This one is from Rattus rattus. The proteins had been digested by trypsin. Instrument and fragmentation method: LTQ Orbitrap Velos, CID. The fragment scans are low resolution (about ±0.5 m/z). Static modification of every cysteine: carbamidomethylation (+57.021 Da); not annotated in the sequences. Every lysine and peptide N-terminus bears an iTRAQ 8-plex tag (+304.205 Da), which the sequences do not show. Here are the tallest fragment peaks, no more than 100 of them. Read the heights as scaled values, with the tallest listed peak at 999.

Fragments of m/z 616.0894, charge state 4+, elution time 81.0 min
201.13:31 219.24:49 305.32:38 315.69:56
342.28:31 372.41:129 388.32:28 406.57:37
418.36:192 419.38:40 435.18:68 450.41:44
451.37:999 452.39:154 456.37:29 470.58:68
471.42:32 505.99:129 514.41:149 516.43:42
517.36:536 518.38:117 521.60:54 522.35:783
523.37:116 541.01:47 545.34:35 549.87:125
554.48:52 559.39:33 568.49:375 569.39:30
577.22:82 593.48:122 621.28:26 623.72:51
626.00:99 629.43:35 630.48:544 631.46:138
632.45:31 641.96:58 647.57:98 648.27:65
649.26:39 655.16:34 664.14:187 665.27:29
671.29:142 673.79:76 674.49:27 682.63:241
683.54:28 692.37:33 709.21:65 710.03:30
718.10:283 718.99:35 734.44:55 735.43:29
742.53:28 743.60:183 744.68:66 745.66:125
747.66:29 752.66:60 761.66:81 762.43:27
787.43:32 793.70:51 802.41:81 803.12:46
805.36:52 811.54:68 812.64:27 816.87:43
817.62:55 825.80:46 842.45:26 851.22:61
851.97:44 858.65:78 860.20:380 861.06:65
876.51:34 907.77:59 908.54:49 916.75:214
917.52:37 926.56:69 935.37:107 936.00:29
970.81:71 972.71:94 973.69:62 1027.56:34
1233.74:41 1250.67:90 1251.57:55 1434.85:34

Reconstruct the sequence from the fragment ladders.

In neutral form, the 4+ precursor at m/z 616.0894 has a mass of 2460.328 Da.

Beginning at water plus a proton (19.018), read the y ions from the C-terminus:
y1 451.37: +432.35 = K(+304.21)
y2 522.35: +70.98 = A
y3 593.48: +71.13 = A
y(n) 811.54: +218.06 = a gap that could be A + F, or A + M(+15.99), or M + S
y(n) 1027.56: +216.02 = a gap that could be D + T, or E + S
Subtract the last y ion from the whole peptide (MH+): 1433.78 = residues left unassigned

b-ion series, N-terminus onward, starting at 1.007 (a proton):
b1 418.36: +417.35 = L/I with the terminal +304.21
b2 517.36: +99.00 = V
b3 630.48: +113.12 = L/I
b4 743.60: +113.12 = L/I
b5 858.65: +115.05 = D
b6 972.71: +114.06 = N
b8 1250.67: +277.96 = a gap that could be D + Y, or F + M, or M + M(+15.99)
b10 1434.85: +184.18 = a gap that could be A + L/I, or P + S

These steps get as far as LVLLDN<gap 277.96><gap 184.18><gap 216.02><gap 218.06>AAK, leaving the gaps open. L is written for L/I.

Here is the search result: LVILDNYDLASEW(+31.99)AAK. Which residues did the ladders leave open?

The gap of 277.96 is YD, calculated 278.090.
The gap of 184.18 is LA, calculated 184.121.
The gap of 216.02 is SE, calculated 216.075.
The gap of 218.06 is W(+31.99), calculated 218.069.
Calculated mass 2460.336 Da; observed 2460.328 Da.

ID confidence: probable
Annotation:
451.37 → y1
522.35 → y2
593.48 → y3
811.54 → y4
1027.56 → y6
514.41 → y6^2
549.87 → y7^2
664.14 → y9^2
745.66 → y10^2
802.41 → y11^2
860.20 → y12^2
916.75 → y13^2
418.36 → b1
517.36 → b2
630.48 → b3
743.60 → b4
372.41 → b4^2
858.65 → b5
972.71 → b6
568.49 → b7^2
1250.67 → b8
626.00 → b8^2
682.63 → b9^2
1434.85 → b10
718.10 → b10^2
761.66 → b11^2
935.37 → b13^2
1233.74 → b8-NH3
419.38 → b1 13C
452.39 → y1 13C
518.38 → b2 13C
523.37 → y2 13C
631.46 → b3 13C
744.68 → b4 13C
812.64 → y4 13C
973.69 → b6 13C
1251.57 → b8 13C